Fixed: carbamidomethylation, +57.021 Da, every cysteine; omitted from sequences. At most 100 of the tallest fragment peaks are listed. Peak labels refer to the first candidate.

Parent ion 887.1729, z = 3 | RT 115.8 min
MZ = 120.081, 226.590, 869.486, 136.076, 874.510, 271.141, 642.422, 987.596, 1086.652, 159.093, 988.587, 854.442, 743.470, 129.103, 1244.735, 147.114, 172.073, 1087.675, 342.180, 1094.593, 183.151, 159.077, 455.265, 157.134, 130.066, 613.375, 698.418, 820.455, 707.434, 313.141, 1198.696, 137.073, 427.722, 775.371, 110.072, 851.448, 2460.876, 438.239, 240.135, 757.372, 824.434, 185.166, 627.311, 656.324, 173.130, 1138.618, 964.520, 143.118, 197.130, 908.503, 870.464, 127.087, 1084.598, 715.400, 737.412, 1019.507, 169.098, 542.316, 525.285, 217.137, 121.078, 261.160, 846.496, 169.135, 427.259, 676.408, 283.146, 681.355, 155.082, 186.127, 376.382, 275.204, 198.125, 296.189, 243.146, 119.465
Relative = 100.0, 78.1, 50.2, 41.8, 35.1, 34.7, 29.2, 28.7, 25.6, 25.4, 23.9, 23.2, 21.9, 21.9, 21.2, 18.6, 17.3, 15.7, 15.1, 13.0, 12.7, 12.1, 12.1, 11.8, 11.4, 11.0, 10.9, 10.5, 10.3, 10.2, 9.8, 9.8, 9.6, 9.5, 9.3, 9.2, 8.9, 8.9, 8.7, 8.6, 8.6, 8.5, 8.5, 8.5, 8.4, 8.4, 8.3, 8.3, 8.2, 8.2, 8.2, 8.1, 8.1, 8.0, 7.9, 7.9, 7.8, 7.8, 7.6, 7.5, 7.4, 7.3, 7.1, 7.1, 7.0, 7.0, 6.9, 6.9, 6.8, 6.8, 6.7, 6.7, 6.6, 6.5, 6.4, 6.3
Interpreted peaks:
y1+ +K 147.114
y6+ 642.422
y7+ +T 743.470
y8+ +M 874.510
y9+ +I 987.596
y12+ +SAV 1244.735
b2+ +GN 172.073
b3+ +V 271.141
b4+ +A 342.180
b5+ +L 455.265
y1-H2O+ 129.103
b5-NH3+ 438.239
a3+ 243.146
Putative IDs:
#1 GNVALSVLMTAASTVSAVIMTPLLTAK, probability 90%
Mods: none | Theoretical neutral mass: 2658.4700 Da | Precursor error: +10.1 ppm | Share of listed intensity explained: 24% | Backbone bonds with an ion: 10 of 26 | Protein's organism: Arabidopsis thaliana | Precursor neutral mass: 2658.497 Da | Residues the ladder does not order: G1-N2, S6-V15, S16-V18, P22-A26

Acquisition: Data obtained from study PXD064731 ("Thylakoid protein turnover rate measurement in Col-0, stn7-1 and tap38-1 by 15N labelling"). Sample source (organism): Arabidopsis thaliana. Conditions of this sample: strain: Col-0; genotype: wild type; treatment: 15N metabolic labelling. Proteolytic enzyme: trypsin. Acquisition: HCD on Orbitrap Exploris 240.